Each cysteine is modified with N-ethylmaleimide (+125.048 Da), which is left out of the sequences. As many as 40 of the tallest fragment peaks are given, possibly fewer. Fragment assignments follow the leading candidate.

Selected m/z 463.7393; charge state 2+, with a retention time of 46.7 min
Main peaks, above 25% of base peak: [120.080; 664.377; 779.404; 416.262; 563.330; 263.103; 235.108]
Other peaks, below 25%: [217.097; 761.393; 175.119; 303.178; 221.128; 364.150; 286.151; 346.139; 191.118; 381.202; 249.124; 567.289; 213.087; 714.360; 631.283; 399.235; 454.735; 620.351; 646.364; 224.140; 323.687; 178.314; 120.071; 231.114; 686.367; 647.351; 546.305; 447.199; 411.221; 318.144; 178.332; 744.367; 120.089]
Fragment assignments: 175.119 y1 +R | 303.178 y2 +Q | 416.262 y3 +I | 563.330 y4 +F | 664.377 y5 +T | 779.404 y6 +D | 263.103 b2 +FD | 364.150 b3 +T | 286.151 y2-NH3 | 399.235 y3-NH3 | 546.305 y4-NH3 | 646.364 y5-H2O | 647.351 y5-NH3 | 323.687 y5-H2O^2+ | 761.393 y6-H2O | 381.202 y6-H2O^2+ | 346.139 b3-H2O | 235.108 a2 | 454.735 precursor-H2O^2+ | 221.128 internal TF-CO | 231.114 internal TF-H2O | 249.124 internal TF | 120.080 immonium F
Sequences that fit:
  FDTFIQR (0.99)
Mods: none; Chemical formula: C43H63N11O12; Matched intensity: 87%; Backbone bonds with an ion: 6 of 6; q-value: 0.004

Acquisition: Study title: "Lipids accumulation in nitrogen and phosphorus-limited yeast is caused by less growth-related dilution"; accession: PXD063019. The study covers Yarrowia lipolytica and Rhodotorula toruloides. Conditions of this sample: strain: IFO0880; material: cells; method: label-free data-dependent acquisition, Orbitrap Fusion Lumos. The peptides result from digestion with trypsin. The fragments were produced by HCD.